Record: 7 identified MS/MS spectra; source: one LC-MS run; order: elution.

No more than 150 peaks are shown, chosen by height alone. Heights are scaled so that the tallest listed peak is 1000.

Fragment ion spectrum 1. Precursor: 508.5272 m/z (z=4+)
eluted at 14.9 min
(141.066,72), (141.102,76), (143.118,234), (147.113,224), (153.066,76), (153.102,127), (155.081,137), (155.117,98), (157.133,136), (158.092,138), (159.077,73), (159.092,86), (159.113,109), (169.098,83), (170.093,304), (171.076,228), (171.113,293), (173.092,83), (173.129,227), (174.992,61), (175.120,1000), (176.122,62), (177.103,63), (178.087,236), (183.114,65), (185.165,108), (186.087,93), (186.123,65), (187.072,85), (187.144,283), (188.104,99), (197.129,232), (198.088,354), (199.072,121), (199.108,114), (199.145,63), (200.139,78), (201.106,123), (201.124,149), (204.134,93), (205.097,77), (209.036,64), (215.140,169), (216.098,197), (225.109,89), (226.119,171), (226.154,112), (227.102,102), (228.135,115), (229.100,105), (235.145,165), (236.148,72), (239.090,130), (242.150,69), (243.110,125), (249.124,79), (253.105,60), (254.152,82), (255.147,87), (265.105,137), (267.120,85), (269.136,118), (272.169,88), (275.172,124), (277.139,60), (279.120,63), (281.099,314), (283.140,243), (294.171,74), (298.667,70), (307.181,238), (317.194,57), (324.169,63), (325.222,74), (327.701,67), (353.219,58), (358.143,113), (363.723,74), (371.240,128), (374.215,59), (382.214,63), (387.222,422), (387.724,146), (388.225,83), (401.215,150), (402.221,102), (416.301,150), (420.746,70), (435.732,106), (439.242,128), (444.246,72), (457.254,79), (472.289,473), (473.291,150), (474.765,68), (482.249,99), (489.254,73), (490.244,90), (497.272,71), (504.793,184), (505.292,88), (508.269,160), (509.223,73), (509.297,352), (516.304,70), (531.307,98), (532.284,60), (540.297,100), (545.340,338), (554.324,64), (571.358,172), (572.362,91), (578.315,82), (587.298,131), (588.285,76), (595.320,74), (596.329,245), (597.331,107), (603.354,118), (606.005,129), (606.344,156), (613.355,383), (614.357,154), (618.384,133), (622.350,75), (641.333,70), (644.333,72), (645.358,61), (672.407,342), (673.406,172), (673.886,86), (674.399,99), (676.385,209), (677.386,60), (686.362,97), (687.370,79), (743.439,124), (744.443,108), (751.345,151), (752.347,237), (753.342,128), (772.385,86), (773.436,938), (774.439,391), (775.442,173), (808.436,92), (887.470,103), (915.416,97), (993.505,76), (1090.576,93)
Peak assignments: 175.120 -> y1+ +R | 516.304 -> y5+ | 613.355 -> y6+ +P | 307.181 -> y6++ | 363.723 -> y7++ +L | 420.746 -> y8++ +N | 504.793 -> y10++ +PA | 673.886 -> y14++ | 606.005 -> y18+++ | 216.098 -> b2+ +QS | 158.092 -> y1-NH3+ | 596.329 -> y6-NH3+ | 298.667 -> y6-NH3++ | 198.088 -> b2-H2O+ | 199.072 -> b2-NH3+ | 644.333 -> b13-H2O++ | 188.104 -> a2+ | 186.087 -> int(GAG) | 226.119 -> int(PGA) | 242.150 -> int(GIA) | 283.140 -> int(PAN) | 353.219 -> int(IAPA) | 439.242 -> int(PGAGR) | 176.122 -> y1+ 13C | 505.292 -> y10++ 13C | 597.331 -> y6-NH3+ 13C | 606.344 -> y18+++ 13C | 614.357 -> y6+ 13C
Proposed sequence: QSPESRPGIAPANLPGAGRR [highly likely]
Bond coverage: 8 of 19 | Source protein: LysM domain-containing protein (NITMOv2_3366, A0A0K2GFM2) | Taxon: Nitrospira moscoviensis

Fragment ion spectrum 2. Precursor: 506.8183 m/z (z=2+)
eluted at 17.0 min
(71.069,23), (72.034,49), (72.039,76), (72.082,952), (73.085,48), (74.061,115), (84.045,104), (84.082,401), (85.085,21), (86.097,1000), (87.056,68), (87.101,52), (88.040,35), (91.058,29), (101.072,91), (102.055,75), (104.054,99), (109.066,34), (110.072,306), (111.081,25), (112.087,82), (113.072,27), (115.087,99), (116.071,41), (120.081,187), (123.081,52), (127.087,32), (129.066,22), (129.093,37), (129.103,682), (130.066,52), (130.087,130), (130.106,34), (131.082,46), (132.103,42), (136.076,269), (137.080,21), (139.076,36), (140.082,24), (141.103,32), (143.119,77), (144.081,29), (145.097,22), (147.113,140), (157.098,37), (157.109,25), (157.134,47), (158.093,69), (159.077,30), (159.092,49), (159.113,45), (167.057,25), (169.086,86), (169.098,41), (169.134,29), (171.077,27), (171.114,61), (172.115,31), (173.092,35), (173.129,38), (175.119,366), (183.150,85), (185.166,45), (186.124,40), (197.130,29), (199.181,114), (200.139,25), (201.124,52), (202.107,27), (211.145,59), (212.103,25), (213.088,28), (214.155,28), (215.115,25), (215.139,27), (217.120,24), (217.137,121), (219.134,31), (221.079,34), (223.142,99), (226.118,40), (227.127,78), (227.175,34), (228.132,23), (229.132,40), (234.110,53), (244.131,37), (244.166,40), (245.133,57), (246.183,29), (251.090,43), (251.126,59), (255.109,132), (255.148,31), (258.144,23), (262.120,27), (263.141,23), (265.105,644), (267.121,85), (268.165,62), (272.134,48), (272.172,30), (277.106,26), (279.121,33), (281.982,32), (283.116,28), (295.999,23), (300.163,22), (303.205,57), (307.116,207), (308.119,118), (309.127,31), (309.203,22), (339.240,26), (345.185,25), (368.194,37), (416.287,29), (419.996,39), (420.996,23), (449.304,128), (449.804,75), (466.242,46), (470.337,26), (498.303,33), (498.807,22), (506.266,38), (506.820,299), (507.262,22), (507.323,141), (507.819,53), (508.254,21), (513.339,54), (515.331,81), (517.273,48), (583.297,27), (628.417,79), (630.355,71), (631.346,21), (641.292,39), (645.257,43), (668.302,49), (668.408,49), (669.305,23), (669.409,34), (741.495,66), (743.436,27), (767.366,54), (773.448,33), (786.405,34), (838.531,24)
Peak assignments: 175.119 -> y1+ +R | 515.331 -> y5+ | 628.417 -> y6+ +I | 741.495 -> y7+ +L | 449.304 -> y8++ +R | 272.134 -> b2+ +DR | 498.303 -> b4+ +LI | 668.408 -> b6+ +GI | 157.109 -> y1-H2O+ | 158.093 -> y1-NH3+ | 229.132 -> y2-NH3+ | 255.109 -> b2-NH3+ | 368.194 -> b3-NH3+ | 88.040 -> a1+ | 506.820 -> precursor++ | 72.082 -> immonium V | 86.097 -> immonium L/I | 112.087 -> immonium R-NH3 | 73.085 -> immonium V 13C | 87.101 -> immonium L/I 13C | 449.804 -> y8++ 13C | 507.323 -> precursor++ 13C | 669.409 -> b6+ 13C
Proposed sequence: DRLIGIVAR [almost certain]
Bond coverage: 6 of 8 | Source protein: CBS domain-containing protein (NITMOv2_3859, A0A0K2GH30) | Taxon: Nitrospira moscoviensis

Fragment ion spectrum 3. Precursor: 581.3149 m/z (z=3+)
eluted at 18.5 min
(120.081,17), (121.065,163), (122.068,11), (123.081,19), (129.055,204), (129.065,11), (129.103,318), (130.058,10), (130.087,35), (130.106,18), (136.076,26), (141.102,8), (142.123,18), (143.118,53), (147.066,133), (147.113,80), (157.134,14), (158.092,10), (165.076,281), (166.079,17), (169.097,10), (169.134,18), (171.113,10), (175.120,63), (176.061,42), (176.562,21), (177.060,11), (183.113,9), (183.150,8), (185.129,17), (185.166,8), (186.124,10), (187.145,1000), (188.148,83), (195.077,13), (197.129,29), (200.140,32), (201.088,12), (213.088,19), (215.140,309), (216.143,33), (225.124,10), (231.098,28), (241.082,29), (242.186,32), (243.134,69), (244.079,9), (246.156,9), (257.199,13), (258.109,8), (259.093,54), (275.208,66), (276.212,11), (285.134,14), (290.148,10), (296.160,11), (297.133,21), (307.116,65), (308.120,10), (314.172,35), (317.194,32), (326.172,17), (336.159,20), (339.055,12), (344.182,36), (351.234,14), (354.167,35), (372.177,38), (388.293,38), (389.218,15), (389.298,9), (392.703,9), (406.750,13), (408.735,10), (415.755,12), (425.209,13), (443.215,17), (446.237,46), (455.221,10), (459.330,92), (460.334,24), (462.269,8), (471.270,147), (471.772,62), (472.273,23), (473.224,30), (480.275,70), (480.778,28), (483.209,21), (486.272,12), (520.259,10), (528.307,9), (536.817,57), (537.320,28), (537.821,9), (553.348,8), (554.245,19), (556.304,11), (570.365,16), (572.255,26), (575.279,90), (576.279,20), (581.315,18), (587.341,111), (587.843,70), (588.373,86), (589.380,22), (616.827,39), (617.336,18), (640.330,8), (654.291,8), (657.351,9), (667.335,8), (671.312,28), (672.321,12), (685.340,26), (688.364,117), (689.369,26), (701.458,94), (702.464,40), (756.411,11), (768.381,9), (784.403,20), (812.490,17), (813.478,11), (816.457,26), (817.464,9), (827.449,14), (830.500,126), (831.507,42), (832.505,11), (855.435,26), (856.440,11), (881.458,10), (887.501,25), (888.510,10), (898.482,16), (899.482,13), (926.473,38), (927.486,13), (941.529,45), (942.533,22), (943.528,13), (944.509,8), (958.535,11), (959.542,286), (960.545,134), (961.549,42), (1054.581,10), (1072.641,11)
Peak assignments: 175.120 -> y1+ +R | 246.156 -> y2+ +A | 317.194 -> y3+ +A | 446.237 -> y4+ +E | 575.279 -> y5+ +E | 688.364 -> y6+ +L | 816.457 -> y7+ +K | 408.735 -> y7++ | 887.501 -> y8+ +A | 958.535 -> y9+ +A | 258.109 -> b2+ +QE | 671.312 -> b5+ +REQ | 336.159 -> b5++ | 784.403 -> b6+ +L | 392.703 -> b6++ | 855.435 -> b7+ +A | 926.473 -> b8+ +A | 158.092 -> y1-NH3+ | 241.082 -> b2-NH3+ | 654.291 -> b5-NH3+ | 898.482 -> a8+ | 581.315 -> precursor+++ | 576.279 -> y5+ 13C | 672.321 -> b5+ 13C | 689.369 -> y6+ 13C | 817.464 -> y7+ 13C | 856.440 -> b7+ 13C | 888.510 -> y8+ 13C | 899.482 -> a8+ 13C
Proposed sequence: QEREQLAAKLEEAAR [highly likely]
Bond coverage: 11 of 14 | Source protein: OmpA-like domain-containing protein (NITMOv2_2507, A0A0K2GD97) | Taxon: Nitrospira moscoviensis

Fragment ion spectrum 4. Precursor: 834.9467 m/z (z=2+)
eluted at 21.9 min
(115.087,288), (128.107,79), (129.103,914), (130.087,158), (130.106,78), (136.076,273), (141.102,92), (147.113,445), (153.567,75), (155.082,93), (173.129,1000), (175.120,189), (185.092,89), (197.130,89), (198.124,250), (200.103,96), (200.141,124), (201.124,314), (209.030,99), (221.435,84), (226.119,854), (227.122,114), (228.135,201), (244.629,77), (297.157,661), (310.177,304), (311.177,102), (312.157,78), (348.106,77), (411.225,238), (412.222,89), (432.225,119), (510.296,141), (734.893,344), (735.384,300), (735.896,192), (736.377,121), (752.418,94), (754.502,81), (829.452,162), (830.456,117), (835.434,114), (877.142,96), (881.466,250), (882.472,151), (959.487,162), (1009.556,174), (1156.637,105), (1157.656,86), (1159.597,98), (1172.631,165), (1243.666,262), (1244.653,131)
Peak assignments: 147.113 -> y1+ +K | 310.177 -> y2+ +Y | 411.225 -> y3+ +T | 510.296 -> y4+ +V | 752.418 -> y6+ +LE | 881.466 -> y7+ +E | 1009.556 -> y8+ +K | 1172.631 -> y9+ +Y | 1243.666 -> y10+ +A | 734.893 -> y12++ +PQ | 201.124 -> b2+ +TV | 1159.597 -> b10+ | 129.103 -> y1-H2O+ | 130.087 -> y1-NH3+ | 735.384 -> y6-NH3+ | 432.225 -> y7-H2O++ | 173.129 -> a2+ | 197.130 -> int(VP) | 198.124 -> int(PQ-CO) | 200.103 -> int(QA) | 226.119 -> int(PQ) | 297.157 -> int(PQA) | 136.076 -> immonium Y | 130.106 -> y1-H2O+ 13C | 227.122 -> int(PQ) 13C | 882.472 -> y7+ 13C
Proposed sequence: TVPQAYKELEVTYK [almost certain]
Bond coverage: 10 of 13 | Source protein: Pyruvate, phosphate dikinase (ppdK, A0A0K2GF53) | Taxon: Nitrospira moscoviensis

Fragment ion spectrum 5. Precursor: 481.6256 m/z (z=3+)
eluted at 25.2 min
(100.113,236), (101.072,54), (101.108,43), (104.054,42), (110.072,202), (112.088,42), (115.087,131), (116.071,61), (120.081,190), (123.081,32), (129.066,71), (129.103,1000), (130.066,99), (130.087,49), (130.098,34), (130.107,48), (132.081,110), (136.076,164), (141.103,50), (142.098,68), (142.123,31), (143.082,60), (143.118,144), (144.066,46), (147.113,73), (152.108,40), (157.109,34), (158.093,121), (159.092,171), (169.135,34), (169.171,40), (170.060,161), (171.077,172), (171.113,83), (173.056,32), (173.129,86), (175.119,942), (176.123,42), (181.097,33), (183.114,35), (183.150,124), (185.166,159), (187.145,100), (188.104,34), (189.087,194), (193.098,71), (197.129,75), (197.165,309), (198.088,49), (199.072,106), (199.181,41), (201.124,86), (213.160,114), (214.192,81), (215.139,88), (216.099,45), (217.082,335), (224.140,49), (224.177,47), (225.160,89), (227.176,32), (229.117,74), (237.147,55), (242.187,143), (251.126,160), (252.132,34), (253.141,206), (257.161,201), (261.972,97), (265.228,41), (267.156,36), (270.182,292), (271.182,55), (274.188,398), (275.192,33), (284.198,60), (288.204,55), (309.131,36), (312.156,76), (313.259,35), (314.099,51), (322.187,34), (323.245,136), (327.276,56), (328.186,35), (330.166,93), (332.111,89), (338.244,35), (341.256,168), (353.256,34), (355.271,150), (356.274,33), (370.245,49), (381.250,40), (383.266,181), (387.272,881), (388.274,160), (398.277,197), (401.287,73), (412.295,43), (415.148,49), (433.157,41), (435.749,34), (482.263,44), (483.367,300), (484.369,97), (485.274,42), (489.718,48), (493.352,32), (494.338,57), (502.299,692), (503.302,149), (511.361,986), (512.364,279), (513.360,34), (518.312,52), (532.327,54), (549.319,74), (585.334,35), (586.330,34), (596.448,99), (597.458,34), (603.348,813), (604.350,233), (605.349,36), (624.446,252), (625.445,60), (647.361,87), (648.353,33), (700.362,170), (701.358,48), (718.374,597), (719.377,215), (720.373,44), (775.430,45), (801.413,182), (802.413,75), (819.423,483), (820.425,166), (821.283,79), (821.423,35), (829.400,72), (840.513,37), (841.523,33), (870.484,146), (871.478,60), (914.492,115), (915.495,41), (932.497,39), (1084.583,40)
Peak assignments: 175.119 -> y1+ +R | 274.188 -> y2+ +V | 387.272 -> y3+ +I | 502.299 -> y4+ +D | 603.348 -> y5+ +T | 718.374 -> y6+ +D | 819.423 -> y7+ +T | 242.187 -> b2+ +KL | 341.256 -> b3+ +V | 398.277 -> b4+ +G | 511.361 -> b5+ +I | 624.446 -> b6+ +L | 840.513 -> b8+ +TD | 157.109 -> y1-H2O+ | 158.093 -> y1-NH3+ | 257.161 -> y2-NH3+ | 370.245 -> y3-NH3+ | 485.274 -> y4-NH3+ | 700.362 -> y6-H2O+ | 801.413 -> y7-H2O+ | 914.492 -> y8-H2O+ | 224.177 -> b2-H2O+ | 225.160 -> b2-NH3+ | 323.245 -> b3-H2O+ | 381.250 -> b4-NH3+ | 493.352 -> b5-H2O+ | 494.338 -> b5-NH3+ | 101.108 -> a1+ | 214.192 -> a2+ | 313.259 -> a3+ | 483.367 -> a5+ | 596.448 -> a6+ | 143.118 -> int(GI-CO) | 171.113 -> int(GI) | 185.166 -> int(LV-CO) | 187.145 -> int(LT-CO) | 189.087 -> int(TD-CO) | 197.129 -> int(LT-H2O) | 199.072 -> int(TD-H2O) | 199.181 -> int(IL-CO) | 201.124 -> int(DI-CO) | 213.160 -> int(LV) | 215.139 -> int(LT) | 217.082 -> int(TD) | 227.176 -> int(IL) | 229.117 -> int(DI) | 270.182 -> int(LVG) | 284.198 -> int(GIL) | 312.156 -> int(LTD-H2O) | 314.099 -> int(DTD-H2O) | 328.186 -> int(DIV) | 330.166 -> int(LTD) | 332.111 -> int(DTD) | 383.266 -> int(LVGI) | 433.157 -> int(TDTD) | 112.088 -> immonium R-NH3 | 176.123 -> y1+ 13C | 275.192 -> y2+ 13C | 388.274 -> y3+ 13C | 484.369 -> a5+ 13C | 503.302 -> y4+ 13C | 512.364 -> b5+ 13C | 604.350 -> y5+ 13C | 605.349 -> y5+ 13C2 | 625.445 -> b6+ 13C | 719.377 -> y6+ 13C | 802.413 -> y7-H2O+ 13C | 820.425 -> y7+ 13C | 821.423 -> y7+ 13C2 | 841.523 -> b8+ 13C | 915.495 -> y8-H2O+ 13C
Proposed sequence: KLVGILTDTDIVR [almost certain]
Bond coverage: 11 of 12 | Source protein: CBS domain-containing protein (NITMOv2_1735, A0A0K2GB32) | Taxon: Nitrospira moscoviensis

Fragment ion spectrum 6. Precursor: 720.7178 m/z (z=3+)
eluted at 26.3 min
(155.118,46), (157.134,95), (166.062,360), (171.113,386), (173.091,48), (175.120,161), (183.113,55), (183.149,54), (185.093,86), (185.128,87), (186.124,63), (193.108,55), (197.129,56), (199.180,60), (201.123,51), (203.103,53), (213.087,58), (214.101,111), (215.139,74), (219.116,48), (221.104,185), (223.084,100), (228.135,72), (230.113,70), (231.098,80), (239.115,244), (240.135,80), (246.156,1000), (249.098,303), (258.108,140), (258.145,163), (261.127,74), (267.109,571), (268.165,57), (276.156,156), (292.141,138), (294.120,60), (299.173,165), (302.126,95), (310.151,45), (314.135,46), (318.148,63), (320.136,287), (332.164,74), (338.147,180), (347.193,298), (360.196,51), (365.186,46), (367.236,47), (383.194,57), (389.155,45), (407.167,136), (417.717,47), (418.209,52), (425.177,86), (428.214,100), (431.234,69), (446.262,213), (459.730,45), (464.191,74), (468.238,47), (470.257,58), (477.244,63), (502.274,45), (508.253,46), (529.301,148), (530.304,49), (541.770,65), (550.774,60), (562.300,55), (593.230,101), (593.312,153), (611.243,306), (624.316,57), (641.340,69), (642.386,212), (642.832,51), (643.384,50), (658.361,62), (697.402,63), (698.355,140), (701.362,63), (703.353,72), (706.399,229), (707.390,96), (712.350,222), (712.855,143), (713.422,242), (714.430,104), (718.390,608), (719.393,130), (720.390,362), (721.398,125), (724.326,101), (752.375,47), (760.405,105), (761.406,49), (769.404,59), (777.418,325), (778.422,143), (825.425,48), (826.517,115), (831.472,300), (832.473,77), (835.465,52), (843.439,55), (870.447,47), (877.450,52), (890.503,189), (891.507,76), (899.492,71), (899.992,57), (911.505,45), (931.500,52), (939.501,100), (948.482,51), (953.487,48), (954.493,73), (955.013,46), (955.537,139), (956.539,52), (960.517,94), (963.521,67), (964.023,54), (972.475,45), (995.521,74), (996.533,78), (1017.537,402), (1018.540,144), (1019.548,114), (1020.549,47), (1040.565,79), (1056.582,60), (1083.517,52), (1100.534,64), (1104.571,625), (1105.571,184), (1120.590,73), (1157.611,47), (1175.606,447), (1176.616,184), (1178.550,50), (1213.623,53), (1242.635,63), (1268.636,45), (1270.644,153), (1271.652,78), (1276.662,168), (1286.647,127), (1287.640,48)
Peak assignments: 276.156 -> y2+ +EK | 347.193 -> y3+ +A | 446.262 -> y4+ +V | 777.418 -> y7+ +ALM[Oxidation] | 890.503 -> y8+ +L | 1120.590 -> y10+ +TE | 931.500 -> y16++ | 995.521 -> y17++ +Q | 171.113 -> b2+ +AV | 299.173 -> b3+ +Q | 428.214 -> b4+ +E | 697.402 -> b6+ +IR | 939.501 -> b8+ +NQ | 470.257 -> b8++ | 1270.644 -> b11+ +TTE | 258.145 -> y2-H2O+ | 529.301 -> y5-CH4SO+ | 642.386 -> y6-CH4SO+ | 713.422 -> y7-CH4SO+ | 899.492 -> y16-CH4SO++ | 963.521 -> y17-CH4SO++ | 562.300 -> b10-H2O++ | 911.505 -> a8+ | 530.304 -> y5-CH4SO+ 13C | 643.384 -> y6-CH4SO+ 13C | 714.430 -> y7-CH4SO+ 13C | 778.422 -> y7+ 13C | 891.507 -> y8+ 13C | 899.992 -> y16-CH4SO++ 13C | 964.023 -> y17-CH4SO++ 13C | 1271.652 -> b11+ 13C
Proposed sequence: AVQEIRNQTTELALM[Oxidation]VAEK [almost certain]
Bond coverage: 11 of 18 | Source protein: ATP synthase subunit b (atpF, A0A0K2GI75) | Taxon: Nitrospira moscoviensis

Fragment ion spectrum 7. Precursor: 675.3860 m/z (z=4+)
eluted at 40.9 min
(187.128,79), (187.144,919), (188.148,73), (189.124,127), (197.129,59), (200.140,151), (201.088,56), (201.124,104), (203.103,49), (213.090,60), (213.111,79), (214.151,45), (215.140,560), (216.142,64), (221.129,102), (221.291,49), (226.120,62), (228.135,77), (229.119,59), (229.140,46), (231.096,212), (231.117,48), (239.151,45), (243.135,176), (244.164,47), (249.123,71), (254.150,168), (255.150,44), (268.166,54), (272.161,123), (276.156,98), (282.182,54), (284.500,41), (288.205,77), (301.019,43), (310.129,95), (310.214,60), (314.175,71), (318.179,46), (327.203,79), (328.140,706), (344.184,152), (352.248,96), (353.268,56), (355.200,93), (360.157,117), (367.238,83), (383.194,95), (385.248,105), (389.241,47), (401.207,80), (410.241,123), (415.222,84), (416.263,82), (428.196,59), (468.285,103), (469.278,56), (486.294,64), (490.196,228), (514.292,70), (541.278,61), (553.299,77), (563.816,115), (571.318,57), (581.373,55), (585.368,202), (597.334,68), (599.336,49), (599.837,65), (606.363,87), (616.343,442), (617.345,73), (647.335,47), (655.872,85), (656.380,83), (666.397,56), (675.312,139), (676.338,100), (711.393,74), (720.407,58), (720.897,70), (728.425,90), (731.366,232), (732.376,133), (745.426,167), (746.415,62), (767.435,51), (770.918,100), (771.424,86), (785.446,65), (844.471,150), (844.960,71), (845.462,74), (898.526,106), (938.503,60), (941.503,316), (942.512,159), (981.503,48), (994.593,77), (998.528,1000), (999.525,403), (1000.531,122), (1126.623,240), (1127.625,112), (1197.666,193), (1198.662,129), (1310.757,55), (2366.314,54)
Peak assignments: 288.205 -> y2+ +LR | 416.263 -> y3+ +Q | 616.343 -> y5+ +AE | 731.366 -> y6+ +D | 941.503 -> y8+ +PL | 998.528 -> y9+ +G | 1126.623 -> y10+ +K | 563.816 -> y10++ | 1197.666 -> y11+ +A | 599.336 -> y11++ | 1310.757 -> y12+ +L | 655.872 -> y12++ | 720.407 -> y13++ +E | 770.918 -> y14++ +T | 514.292 -> y14+++ | 844.471 -> y15++ +F | 215.140 -> b2+ +TL | 486.294 -> b5+ +LSA | 728.425 -> b7+ +IE | 898.526 -> b9+ +LG | 981.503 -> y9-NH3+ | 711.393 -> y13-H2O++ | 197.129 -> b2-H2O+ | 310.214 -> b3-H2O+ | 468.285 -> b5-H2O+ | 581.373 -> b6-H2O+ | 187.144 -> a2+ | 200.140 -> int(AK) | 201.088 -> int(AE) | 201.124 -> int(LS) | 203.103 -> int(TE-CO) | 213.090 -> int(TE-H2O) | 221.129 -> int(FT-CO) | 229.119 -> int(LD) | 231.096 -> int(TE) | 243.135 -> int(IE) | 249.123 -> int(FT) | 254.150 -> int(LSA-H2O) | 268.166 -> int(GPL) | 272.161 -> int(LSA) | 344.184 -> int(TEL) | 383.194 -> int(GPLD) | 385.248 -> int(LLSA) | 401.207 -> int(SAIE) | 415.222 -> int(TELA) | 188.148 -> a2+ 13C | 216.142 -> b2+ 13C | 599.837 -> y11++ 13C | 617.345 -> y5+ 13C | 656.380 -> y12++ 13C | 732.376 -> y6+ 13C | 771.424 -> y14++ 13C | 942.512 -> y8+ 13C | 999.525 -> y9+ 13C | 1000.531 -> y9+ 13C2 | 1127.625 -> y10+ 13C | 1198.662 -> y11+ 13C
Proposed sequence: TLLSAIELGLFTELAKGPLDAEQLR [almost certain]
Bond coverage: 16 of 24 | Source protein: Tetracenomycin polyketide synthesis 8-O-methyl transferase TcmO (tcmO, A0A0K2GC41) | Taxon: Nitrospira moscoviensis

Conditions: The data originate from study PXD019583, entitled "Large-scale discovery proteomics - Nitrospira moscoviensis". The sample comes from Nitrospira moscoviensis. The sample: strain: M-1; genome: NZ_CP011801.1; material: cells; medium: NOB mineral salts medium with nitrite; setting: membrane bioreactor, steady state; extract: membrane protein fraction (DDM solubilised). Cleavage enzyme: trypsin. Instrument: Q Exactive.